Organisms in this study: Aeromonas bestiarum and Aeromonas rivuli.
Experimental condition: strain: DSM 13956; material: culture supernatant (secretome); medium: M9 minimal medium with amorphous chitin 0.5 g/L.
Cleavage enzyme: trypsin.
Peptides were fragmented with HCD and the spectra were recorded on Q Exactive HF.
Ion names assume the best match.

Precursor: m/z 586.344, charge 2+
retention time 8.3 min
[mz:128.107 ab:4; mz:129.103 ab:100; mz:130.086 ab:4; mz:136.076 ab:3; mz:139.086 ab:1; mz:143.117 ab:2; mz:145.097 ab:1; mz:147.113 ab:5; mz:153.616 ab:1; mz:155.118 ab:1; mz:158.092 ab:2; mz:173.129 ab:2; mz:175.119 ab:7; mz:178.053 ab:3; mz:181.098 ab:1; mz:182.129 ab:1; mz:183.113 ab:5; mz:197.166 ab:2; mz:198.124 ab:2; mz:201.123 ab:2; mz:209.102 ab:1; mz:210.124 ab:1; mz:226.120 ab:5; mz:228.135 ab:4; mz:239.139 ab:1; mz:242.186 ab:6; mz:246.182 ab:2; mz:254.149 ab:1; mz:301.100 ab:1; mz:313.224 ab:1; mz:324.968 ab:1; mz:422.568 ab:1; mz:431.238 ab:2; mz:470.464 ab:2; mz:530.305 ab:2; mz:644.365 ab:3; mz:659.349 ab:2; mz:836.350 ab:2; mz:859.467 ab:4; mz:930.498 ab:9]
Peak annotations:
175.119 → y1 +R
431.238 → y4 +AGQ
530.305 → y5 +V
659.349 → y6 +E
859.467 → y8 +SL
930.498 → y9 +A
242.186 → b2 +IK
313.224 → b3 +A
158.092 → y1-NH3
Match: IKASLEVAGQR, probability 99%
Elemental formula: C50H90N16O16 | Monoisotopic mass: 1170.6721 Da | Share of listed intensity explained: 17% | Backbone bonds with an ion: 6 of 10 | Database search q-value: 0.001 | Residues the ladder does not order: I1-K2, S4-L5, A8-Q10